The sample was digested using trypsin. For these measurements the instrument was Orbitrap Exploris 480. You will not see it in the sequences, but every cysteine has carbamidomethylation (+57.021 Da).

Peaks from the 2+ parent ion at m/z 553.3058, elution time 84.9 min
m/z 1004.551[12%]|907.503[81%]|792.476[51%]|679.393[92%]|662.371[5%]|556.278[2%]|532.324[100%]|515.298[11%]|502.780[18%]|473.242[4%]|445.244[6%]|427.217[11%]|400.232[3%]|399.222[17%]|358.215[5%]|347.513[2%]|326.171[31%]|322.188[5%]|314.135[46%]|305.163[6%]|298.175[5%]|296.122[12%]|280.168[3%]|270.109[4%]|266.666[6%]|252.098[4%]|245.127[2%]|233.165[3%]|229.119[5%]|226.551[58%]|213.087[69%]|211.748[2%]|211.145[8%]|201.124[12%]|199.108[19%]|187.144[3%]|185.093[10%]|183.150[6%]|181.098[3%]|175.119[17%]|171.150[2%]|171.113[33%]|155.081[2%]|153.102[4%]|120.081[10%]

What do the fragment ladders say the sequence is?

Precursor m/z 553.3058 at 2+ works out to 1104.597 Da neutral mass.

Here is the y series, read from the C-terminus and starting from water plus a proton (19.018):
y1 175.119: +156.101 = R
y2 322.188: +147.069 = F
y4 532.324: +210.136 = possibly L/I + P (order not shown)
y5 679.393: +147.069 = F
y6 792.476: +113.083 = L/I
y7 907.503: +115.027 = D
y8 1004.551: +97.048 = P
Final y -> MH+: 101.05 = T

The b series goes from the N-terminus, and its starting value is a proton (1.007):
b2 199.108: +198.101 = possibly P + T (order not shown)
b3 314.135: +115.027 = D
b4 427.217: +113.082 = L/I

Partial sequence: TPDLF{210.136}FR. Mass does not tell L from I, so L stands for either.

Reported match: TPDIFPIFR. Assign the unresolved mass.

- PI: calculated 210.137, observed 210.136
Calculated mass 1104.597 Da; observed 1104.597 Da.

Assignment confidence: 99%
Peak identities:
120.081 → immonium F
171.113 → a2
175.119 → y1
181.098 → b2-H2O
183.150 → int PI-CO
185.093 → int PD-CO
199.108 → b2
201.124 → int DI-CO
211.145 → int PI
213.087 → int PD
229.119 → int DI
245.127 → int FP
266.666 → y4++
296.122 → b3-H2O
305.163 → y2-NH3
314.135 → b3
322.188 → y2
326.171 → int PDI
358.215 → int IFP
399.222 → a4
427.217 → b4
473.242 → int PDIF
502.780 → y8++
515.298 → y4-NH3
532.324 → y4
556.278 → b5-H2O
662.371 → y5-NH3
679.393 → y5
792.476 → y6
907.503 → y7
1004.551 → y8